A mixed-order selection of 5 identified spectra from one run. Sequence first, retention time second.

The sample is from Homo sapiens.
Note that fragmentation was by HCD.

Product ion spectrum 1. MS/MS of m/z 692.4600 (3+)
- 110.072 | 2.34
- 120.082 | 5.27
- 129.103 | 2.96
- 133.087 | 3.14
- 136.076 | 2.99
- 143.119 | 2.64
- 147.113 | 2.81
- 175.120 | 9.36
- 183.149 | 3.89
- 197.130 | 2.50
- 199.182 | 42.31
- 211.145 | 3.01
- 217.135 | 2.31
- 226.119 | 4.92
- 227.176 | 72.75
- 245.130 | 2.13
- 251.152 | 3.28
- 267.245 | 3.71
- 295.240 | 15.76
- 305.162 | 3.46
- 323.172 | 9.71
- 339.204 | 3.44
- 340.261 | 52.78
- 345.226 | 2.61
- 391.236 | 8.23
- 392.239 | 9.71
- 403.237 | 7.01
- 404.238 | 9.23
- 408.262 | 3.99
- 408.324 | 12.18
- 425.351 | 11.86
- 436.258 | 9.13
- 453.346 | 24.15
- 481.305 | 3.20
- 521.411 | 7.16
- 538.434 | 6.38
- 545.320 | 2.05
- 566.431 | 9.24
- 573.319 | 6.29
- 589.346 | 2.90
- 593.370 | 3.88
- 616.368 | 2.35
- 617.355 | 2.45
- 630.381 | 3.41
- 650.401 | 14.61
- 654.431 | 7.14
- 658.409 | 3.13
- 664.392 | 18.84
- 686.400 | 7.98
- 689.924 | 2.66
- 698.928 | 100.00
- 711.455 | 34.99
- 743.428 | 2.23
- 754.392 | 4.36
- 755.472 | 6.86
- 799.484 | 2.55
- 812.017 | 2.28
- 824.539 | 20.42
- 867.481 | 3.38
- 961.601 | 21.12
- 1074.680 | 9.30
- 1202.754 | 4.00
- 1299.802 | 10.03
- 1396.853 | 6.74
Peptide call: LLLLLLPPQLHLGPVLAVR
Assignment confidence: highly likely, 90%
Could also be: n/a
Labelled peaks: [(110.072, "imm(H)"), (175.120, "y1"), (183.149, "int. LP-CO"), (197.130, "int. PV"), (199.182, "a2"), (211.145, "int. LP"), (226.119, "int. PQ"), (227.176, "b2"), (251.152, "int. LH"), (323.172, "int. PPQ"), (339.204, "int. PQL"), (340.261, "b3"), (345.226, "y3"), (425.351, "a4"), (436.258, "int. LPPQ"), (453.346, "b4"), (481.305, "y9²⁺"), (538.434, "a5"), (566.431, "b5"), (573.319, "int. PPQLH"), (589.346, "int. PQLHL"), (650.401, "y12²⁺"), (654.431, "y6"), (686.400, "int. PPQLHL"), (698.928, "y13²⁺"), (711.455, "y7"), (755.472, "y14²⁺"), (812.017, "y15²⁺"), (824.539, "y8"), (961.601, "y9"), (1074.680, "y10"), (1202.754, "y11"), (1299.802, "y12"), (1396.853, "y13")]
tR = 61.7 min

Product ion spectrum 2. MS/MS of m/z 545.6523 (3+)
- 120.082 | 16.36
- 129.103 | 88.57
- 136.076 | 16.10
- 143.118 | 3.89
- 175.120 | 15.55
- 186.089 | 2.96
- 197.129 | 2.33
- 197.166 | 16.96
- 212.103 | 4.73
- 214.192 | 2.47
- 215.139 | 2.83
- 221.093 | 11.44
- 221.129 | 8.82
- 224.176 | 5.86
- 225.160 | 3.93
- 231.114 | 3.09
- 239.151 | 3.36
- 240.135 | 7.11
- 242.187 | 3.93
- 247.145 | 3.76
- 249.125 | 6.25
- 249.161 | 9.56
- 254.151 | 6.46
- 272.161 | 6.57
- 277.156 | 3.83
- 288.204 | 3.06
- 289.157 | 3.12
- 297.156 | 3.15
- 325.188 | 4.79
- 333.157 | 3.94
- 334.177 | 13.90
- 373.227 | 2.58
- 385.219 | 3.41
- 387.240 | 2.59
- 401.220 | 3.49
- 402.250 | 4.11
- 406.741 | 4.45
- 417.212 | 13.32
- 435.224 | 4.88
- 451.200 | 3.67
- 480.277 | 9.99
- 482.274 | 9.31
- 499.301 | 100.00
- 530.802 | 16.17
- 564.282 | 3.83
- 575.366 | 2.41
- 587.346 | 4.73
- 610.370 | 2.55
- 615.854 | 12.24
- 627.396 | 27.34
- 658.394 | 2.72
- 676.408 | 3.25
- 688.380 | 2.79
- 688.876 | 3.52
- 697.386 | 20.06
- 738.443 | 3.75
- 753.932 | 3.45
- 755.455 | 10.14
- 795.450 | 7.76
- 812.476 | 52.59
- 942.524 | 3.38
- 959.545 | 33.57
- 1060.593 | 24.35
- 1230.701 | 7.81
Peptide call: KIYGLTFGQKPNLR
Assignment confidence: almost certain, 99%
Could also be: n/a
Labelled peaks: [(120.082, "imm(F)"), (136.076, "imm(Y)"), (175.120, "y1"), (186.089, "int. GQ"), (197.129, "int. LT-H2O"), (212.103, "int. PN"), (214.192, "a2"), (215.139, "int. LT"), (221.093, "int. YG"), (221.129, "int. TF-CO"), (224.176, "b2-H2O"), (225.160, "b2-NH3"), (231.114, "int. TF-H2O"), (242.187, "b2"), (249.125, "int. TF"), (249.161, "int. IY-CO"), (254.151, "int. GLT-H2O"), (272.161, "int. GLT"), (277.156, "int. IY"), (288.204, "y2"), (325.188, "int. PNL"), (333.157, "int. FGQ"), (334.177, "int. IYG"), (385.219, "y3-NH3"), (387.240, "b3-H2O"), (402.250, "y3"), (406.741, "y7²⁺"), (435.224, "int. YGLT"), (480.277, "y8²⁺"), (482.274, "y4-NH3"), (499.301, "y4"), (530.802, "y9²⁺"), (587.346, "y10²⁺"), (610.370, "y5-NH3"), (615.854, "y11²⁺"), (627.396, "y5"), (658.394, "b6-H2O"), (676.408, "b6"), (688.380, "y12-H2O²⁺"), (688.876, "y12-NH3²⁺"), (697.386, "y12²⁺"), (753.932, "y13²⁺"), (755.455, "y6"), (795.450, "y7-NH3"), (812.476, "y7"), (942.524, "y8-NH3"), (959.545, "y8"), (1060.593, "y9"), (1230.701, "y11")]
tR = 38.2 min

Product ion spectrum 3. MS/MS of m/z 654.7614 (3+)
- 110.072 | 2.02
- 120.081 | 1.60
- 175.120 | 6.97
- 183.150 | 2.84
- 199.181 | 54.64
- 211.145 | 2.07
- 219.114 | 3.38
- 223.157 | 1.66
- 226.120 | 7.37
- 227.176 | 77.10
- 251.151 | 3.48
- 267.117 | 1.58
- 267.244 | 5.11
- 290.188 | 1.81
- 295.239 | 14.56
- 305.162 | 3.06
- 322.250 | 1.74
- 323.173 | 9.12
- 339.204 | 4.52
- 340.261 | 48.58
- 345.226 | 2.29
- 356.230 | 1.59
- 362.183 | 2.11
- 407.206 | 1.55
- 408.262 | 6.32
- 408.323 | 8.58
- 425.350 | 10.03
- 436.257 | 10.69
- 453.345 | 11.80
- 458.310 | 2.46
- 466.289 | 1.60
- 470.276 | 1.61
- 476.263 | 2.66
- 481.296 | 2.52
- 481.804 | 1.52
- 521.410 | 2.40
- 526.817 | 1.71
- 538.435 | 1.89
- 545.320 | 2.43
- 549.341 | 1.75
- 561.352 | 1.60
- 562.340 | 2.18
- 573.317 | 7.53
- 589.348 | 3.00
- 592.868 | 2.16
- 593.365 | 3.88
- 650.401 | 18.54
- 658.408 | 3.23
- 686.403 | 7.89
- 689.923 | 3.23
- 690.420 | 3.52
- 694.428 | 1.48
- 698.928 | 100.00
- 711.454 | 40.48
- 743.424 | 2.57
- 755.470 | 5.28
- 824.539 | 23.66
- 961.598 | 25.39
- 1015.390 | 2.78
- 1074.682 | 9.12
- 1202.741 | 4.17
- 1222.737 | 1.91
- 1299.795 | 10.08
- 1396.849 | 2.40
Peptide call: LLLLLPPQLHLGPVLAVR
Assignment confidence: almost certain, 99%
Could also be: n/a
Labelled peaks: [(110.072, "imm(H)"), (175.120, "y1"), (183.150, "int. LP-CO"), (199.181, "a2"), (211.145, "int. LP"), (223.157, "int. LH-CO"), (226.120, "int. PQ"), (227.176, "b2"), (251.151, "int. LH"), (322.250, "b3-H2O"), (323.173, "int. PPQ"), (339.204, "int. PQL"), (340.261, "b3"), (345.226, "y3"), (356.230, "y7²⁺"), (425.350, "a4"), (436.257, "int. LPPQ"), (453.345, "b4"), (458.310, "y4"), (476.263, "int. PQLH"), (573.317, "int. PPQLH"), (589.348, "int. PQLHL"), (593.365, "y11-NH3²⁺"), (650.401, "y12²⁺"), (686.403, "int. PPQLHL"), (690.420, "y13-NH3²⁺"), (694.428, "y7-NH3"), (698.928, "y13²⁺"), (711.454, "y7"), (755.470, "y14²⁺"), (824.539, "y8"), (961.598, "y9"), (1074.682, "y10"), (1202.741, "y11"), (1299.795, "y12"), (1396.849, "y13")]
tR = 61.3 min

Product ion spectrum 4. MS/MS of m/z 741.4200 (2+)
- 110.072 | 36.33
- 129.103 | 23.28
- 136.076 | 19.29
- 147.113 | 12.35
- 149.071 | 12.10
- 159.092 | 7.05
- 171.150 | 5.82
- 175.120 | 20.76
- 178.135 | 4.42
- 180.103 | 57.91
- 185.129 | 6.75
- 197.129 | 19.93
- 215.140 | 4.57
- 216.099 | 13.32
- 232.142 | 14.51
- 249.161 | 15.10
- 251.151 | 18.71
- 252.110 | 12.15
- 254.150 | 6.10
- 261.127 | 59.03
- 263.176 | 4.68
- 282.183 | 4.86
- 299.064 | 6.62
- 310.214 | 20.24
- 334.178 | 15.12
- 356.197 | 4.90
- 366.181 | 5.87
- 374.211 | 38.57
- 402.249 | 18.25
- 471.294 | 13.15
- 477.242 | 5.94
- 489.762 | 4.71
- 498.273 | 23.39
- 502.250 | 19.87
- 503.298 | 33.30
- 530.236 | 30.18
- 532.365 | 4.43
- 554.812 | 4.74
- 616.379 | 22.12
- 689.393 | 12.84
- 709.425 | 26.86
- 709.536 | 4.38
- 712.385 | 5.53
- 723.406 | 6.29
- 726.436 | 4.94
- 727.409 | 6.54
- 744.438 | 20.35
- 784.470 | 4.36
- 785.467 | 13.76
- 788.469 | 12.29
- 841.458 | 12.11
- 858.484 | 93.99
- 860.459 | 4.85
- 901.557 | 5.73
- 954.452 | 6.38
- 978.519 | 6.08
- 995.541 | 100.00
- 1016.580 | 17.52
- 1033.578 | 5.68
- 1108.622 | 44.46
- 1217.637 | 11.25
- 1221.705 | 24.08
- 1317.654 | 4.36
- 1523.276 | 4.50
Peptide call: LM[Oxidation]ILHNQITGIGR
Assignment confidence: almost certain, 99%
Could also be: n/a
Labelled peaks: [(110.072, "imm(H)"), (175.120, "y1"), (197.129, "b2-CH4SO"), (215.140, "int. IT"), (232.142, "y2"), (251.151, "int. LH"), (252.110, "int. HN"), (261.127, "b2"), (310.214, "b3-CH4SO"), (356.197, "b3-H2O"), (374.211, "b3"), (402.249, "y4"), (489.762, "y9-NH3²⁺"), (498.273, "y9²⁺"), (503.298, "y5"), (554.812, "y10²⁺"), (616.379, "y6"), (726.436, "y7-H2O"), (727.409, "y7-NH3"), (744.438, "y7"), (841.458, "y8-NH3"), (858.484, "y8"), (978.519, "y9-NH3"), (995.541, "y9"), (1108.622, "y10"), (1221.705, "y11")]
tR = 41.2 min

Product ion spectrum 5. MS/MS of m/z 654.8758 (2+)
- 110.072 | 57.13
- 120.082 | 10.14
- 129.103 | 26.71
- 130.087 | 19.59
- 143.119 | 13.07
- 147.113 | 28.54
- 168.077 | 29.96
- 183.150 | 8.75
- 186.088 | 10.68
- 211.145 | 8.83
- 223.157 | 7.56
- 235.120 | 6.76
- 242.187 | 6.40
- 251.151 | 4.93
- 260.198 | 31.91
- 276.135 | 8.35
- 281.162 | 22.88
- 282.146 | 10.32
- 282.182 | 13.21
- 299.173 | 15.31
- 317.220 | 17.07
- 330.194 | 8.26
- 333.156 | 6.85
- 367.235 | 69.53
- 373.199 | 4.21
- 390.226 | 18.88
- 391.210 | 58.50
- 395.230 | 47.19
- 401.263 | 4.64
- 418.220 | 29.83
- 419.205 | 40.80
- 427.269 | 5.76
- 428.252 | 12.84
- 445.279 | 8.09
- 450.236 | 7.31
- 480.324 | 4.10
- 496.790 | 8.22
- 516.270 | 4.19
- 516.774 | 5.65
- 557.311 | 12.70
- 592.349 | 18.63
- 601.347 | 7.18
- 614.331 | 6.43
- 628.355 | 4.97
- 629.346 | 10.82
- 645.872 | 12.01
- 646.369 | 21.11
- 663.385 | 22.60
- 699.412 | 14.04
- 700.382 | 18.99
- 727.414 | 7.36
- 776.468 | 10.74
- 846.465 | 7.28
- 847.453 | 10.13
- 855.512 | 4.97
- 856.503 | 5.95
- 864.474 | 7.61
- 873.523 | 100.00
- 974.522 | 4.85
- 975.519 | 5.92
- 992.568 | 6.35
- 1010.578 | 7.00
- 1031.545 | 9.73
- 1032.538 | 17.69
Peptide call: QGIHPLAFQGLK
Assignment confidence: almost certain, 99%
Could also be: n/a
Labelled peaks: [(110.072, "imm(H)"), (120.082, "imm(F)"), (129.103, "y1-H2O"), (130.087, "y1-NH3"), (147.113, "y1"), (168.077, "b2-H2O"), (183.150, "int. PL-CO"), (186.088, "b2"), (211.145, "int. PL"), (223.157, "int. IH-CO"), (235.120, "int. HP"), (242.187, "y2-H2O"), (251.151, "int. IH"), (260.198, "y2"), (276.135, "int. FQ"), (281.162, "b3-H2O"), (282.146, "b3-NH3"), (282.182, "int. PLA"), (299.173, "b3"), (317.220, "y3"), (333.156, "int. FQG"), (418.220, "b4-H2O"), (419.205, "b4-NH3"), (427.269, "y4-H2O"), (428.252, "y4-NH3"), (445.279, "y4"), (516.774, "b10-NH3²⁺"), (557.311, "int. PLAFQ"), (592.349, "y5"), (614.331, "int. PLAFQG"), (628.355, "b6-H2O"), (629.346, "b6-NH3"), (645.872, "parent-H2O²⁺"), (646.369, "b6"), (663.385, "y6"), (700.382, "b7-NH3"), (776.468, "y7"), (846.465, "b8-H2O"), (847.453, "b8-NH3"), (856.503, "y8-NH3"), (864.474, "b8"), (873.523, "y8"), (974.522, "b9-H2O"), (975.519, "b9-H2O M+1"), (1010.578, "y9"), (1031.545, "b10-H2O"), (1032.538, "b10-NH3")]
tR = 40.1 min